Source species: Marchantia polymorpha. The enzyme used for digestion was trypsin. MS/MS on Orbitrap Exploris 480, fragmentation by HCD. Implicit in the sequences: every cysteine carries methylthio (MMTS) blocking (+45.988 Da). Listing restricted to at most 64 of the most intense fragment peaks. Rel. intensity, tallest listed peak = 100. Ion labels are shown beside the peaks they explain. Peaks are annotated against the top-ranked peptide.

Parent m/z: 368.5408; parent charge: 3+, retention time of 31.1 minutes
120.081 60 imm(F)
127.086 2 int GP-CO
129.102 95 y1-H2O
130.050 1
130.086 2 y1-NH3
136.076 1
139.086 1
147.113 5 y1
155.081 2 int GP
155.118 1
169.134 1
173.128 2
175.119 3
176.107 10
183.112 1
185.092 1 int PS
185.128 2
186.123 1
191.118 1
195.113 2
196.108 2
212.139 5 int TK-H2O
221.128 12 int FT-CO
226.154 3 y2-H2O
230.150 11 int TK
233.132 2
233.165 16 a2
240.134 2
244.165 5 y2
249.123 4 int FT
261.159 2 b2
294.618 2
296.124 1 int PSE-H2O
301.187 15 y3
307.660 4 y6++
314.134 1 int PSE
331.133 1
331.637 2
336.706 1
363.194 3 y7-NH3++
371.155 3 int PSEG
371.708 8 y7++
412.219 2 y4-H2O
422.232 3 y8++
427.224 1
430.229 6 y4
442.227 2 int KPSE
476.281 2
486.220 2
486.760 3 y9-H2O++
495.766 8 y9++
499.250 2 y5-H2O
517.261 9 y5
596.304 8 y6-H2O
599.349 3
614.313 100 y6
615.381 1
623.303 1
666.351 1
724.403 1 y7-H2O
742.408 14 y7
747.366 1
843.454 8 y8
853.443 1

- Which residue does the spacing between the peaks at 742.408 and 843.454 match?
  The gap is 101.046, which matches threonine (T), residue mass 101.048.

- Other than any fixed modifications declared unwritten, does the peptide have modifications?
  Negative.

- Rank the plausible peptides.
  * LFTKPSEGPK	very strong

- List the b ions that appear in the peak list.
  b2.